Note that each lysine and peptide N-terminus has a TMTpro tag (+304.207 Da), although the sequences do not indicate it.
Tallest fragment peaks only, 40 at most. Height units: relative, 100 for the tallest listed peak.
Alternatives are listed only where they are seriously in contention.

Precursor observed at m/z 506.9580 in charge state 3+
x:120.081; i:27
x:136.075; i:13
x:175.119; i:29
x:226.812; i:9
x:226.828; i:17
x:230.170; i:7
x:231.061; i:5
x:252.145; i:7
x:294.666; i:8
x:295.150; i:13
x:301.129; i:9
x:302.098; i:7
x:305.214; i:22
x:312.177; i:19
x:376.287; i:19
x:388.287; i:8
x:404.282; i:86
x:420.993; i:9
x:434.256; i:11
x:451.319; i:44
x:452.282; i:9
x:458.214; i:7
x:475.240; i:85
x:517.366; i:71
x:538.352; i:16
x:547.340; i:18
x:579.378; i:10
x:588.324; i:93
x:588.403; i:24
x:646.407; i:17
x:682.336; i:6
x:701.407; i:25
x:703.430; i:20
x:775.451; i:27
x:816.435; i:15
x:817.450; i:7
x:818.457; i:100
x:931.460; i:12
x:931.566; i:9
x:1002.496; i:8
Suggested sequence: VLADDILYHR 99%
Molecular formula: C63[13C]7H112N16[15N]2O19
Error: -0.3 ppm
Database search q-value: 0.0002
Observed mass: 1517.852 Da
Order not shown by the fragments: none
Ion assignments: 136.075 immonium Y, 175.119 y1, 231.061 internal DD, 294.666 y4++, 295.150 y2-NH3, 301.129 internal YH, 302.098 internal ADD, 305.214 intact tag, 312.177 y2, 376.287 a1, 404.282 b1, 458.214 y3-NH3, 475.240 y3, 517.366 b2, 588.324 y4, 588.403 b3, 701.407 y5, 703.430 b4, 816.435 y6, 818.457 b5, 931.460 y7, 1002.496 y8

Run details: The protease used was trypsin. Data acquired on Orbitrap Fusion Lumos.